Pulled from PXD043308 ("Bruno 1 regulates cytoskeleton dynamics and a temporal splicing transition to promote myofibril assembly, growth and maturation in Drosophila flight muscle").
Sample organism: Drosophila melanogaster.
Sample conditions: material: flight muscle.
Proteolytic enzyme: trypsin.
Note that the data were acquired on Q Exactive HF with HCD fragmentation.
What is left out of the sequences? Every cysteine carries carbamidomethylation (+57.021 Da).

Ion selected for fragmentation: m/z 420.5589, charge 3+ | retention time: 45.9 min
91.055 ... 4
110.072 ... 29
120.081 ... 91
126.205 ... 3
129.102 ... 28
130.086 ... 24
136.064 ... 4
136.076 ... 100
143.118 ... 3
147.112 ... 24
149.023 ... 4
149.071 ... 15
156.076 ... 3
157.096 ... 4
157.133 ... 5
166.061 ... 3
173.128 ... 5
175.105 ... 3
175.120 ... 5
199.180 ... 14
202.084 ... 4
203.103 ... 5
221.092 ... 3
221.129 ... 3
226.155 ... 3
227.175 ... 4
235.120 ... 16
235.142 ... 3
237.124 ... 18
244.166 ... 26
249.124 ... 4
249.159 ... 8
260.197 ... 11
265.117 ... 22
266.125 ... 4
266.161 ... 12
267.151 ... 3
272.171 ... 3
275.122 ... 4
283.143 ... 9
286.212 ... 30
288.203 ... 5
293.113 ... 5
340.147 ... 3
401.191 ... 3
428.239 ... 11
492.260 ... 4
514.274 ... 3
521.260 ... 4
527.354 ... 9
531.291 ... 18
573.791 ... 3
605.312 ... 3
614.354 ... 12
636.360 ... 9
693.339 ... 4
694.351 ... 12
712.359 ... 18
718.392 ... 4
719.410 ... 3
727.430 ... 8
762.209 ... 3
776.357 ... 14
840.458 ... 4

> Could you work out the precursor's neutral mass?
Computed: 1258.655 Da. Method: (m/z − 1.00728) × 3.

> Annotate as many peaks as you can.
147.112 y1
260.197 y2
605.312 y5
718.392 y6
492.260 y9++
573.791 y10++
129.102 y1-H2O
130.086 y1-NH3
249.159 a2
266.125 int GAH
110.072 H immonium
136.076 Y immonium

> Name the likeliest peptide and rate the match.
LYGAHLESELK
Confidence in the match: near certain

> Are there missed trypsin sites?
No site was missed.

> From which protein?
Annexin B11 (AnxB11, Q9VXG4), residues 321 to 331.